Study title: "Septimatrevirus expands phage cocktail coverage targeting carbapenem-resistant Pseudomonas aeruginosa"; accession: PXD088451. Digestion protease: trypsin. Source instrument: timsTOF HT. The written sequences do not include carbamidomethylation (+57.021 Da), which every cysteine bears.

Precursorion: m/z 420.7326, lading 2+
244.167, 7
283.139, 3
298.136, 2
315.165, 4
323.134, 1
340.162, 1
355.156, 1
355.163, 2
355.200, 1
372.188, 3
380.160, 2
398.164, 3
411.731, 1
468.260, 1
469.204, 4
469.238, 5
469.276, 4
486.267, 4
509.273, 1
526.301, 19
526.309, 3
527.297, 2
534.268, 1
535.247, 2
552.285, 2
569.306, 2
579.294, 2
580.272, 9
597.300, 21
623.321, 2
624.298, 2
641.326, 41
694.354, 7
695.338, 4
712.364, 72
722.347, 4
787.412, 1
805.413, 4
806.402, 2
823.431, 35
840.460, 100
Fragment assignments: 840.460 = p | 712.364 = y7 | 641.326 = y6 | 597.300 = b6 | 526.301 = y5 | 580.272 = b6-NH3 | 694.354 = b7 | 244.167 = y2 | 469.238 = b5 | 695.338 = y7-NH3 | 315.165 = b3 | 469.276 = y4 | 283.139 = int(GPQ) | 372.188 = b4 | 569.306 = a6 | 624.298 = y6-NH3 | 579.294 = b6-H2O | 298.136 = b3-NH3 | 623.321 = y6-H2O | 355.163 = b4-NH3 | 411.731 = p-H2O^2 | 355.200 = y3-NH3 | 509.273 = y5-NH3
Match: KADGPQPK, confident, 99%
Elemental formula: C36H61N11O12; Monoisotopic mass: 839.4501 Da; Error: +0.6 ppm; Intensity explained: 81%; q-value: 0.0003